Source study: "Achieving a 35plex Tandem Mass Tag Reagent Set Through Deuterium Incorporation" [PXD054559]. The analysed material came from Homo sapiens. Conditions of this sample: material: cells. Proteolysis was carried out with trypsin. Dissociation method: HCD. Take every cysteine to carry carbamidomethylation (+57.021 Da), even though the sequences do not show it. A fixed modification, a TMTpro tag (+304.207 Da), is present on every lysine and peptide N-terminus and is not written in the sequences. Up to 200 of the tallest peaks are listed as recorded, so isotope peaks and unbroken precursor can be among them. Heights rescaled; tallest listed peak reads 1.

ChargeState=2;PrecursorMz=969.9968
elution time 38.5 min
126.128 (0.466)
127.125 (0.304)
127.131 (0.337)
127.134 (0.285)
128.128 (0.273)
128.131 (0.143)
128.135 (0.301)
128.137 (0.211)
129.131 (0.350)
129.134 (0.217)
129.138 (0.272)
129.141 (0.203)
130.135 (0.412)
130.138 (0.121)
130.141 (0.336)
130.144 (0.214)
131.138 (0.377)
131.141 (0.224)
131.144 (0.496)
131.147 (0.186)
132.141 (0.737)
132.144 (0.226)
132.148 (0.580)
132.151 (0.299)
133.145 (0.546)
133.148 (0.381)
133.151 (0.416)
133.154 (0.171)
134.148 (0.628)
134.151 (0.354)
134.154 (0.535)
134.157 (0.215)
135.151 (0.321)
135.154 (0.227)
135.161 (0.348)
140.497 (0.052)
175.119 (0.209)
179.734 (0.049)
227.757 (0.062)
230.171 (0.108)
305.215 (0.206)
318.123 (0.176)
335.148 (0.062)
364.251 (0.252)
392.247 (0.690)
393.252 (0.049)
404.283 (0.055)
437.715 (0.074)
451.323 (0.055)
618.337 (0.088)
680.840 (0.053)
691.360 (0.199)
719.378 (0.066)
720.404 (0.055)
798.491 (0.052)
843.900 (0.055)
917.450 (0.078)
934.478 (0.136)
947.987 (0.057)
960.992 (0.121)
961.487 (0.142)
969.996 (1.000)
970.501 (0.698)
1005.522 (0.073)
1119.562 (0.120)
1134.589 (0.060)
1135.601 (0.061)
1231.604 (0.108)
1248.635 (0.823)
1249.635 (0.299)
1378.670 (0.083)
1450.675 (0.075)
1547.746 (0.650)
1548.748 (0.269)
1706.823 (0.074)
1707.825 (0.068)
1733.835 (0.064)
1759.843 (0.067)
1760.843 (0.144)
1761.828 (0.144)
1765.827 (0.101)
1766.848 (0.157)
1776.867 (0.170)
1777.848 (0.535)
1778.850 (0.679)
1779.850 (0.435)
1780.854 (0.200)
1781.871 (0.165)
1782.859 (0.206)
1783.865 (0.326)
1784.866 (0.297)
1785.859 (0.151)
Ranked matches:
1) SPSDNSLNTTGIICR - 99%
Formula: C73[13C]7H136N22[15N]2O29S | Monoisotopic mass: 1937.9801 Da | Precursor mass error: -0.6 ppm | Explained intensity: 80% | Cleavages seen: 11 of 14 | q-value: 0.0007 | Species: Homo sapiens
Peak identities: 175.119: y1; 335.148: y2; 618.337: y5; 719.378: y6; 934.478: y8; 1134.589: y10; 1248.635: y11; 1450.675: y13; 1547.746: y14; 392.247: b1; 691.360: b4; 1005.522: b7; 1119.562: b8; 1378.670: b11; 318.123: y2-NH3; 917.450: y8-NH3; 1231.604: y11-NH3; 364.251: a1; 960.992: parent-H2O++; 969.996: parent++; 305.215: tag ion; 126.128: reporter ion; 127.125: reporter ion; 127.131: reporter ion; 127.134: reporter ion; 128.128: reporter ion; 128.131: reporter ion; 128.135: reporter ion; 128.137: reporter ion; 129.131: reporter ion; 129.134: reporter ion; 129.138: reporter ion; 129.141: reporter ion; 130.135: reporter ion; 130.138: reporter ion; 130.141: reporter ion; 130.144: reporter ion; 131.138: reporter ion; 131.141: reporter ion; 131.144: reporter ion; 131.147: reporter ion; 132.141: reporter ion; 132.144: reporter ion; 132.148: reporter ion; 132.151: reporter ion; 133.145: reporter ion; 133.148: reporter ion; 133.151: reporter ion; 133.154: reporter ion; 134.148: reporter ion; 134.151: reporter ion; 134.154: reporter ion; 134.157: reporter ion; 135.151: reporter ion; 135.154: reporter ion; 135.161: reporter ion; 393.252: b1 iso1; 961.487: parent-H2O++ iso1; 970.501: parent++ iso1; 1135.601: y10 iso1; 1249.635: y11 iso1; 1548.748: y14 iso1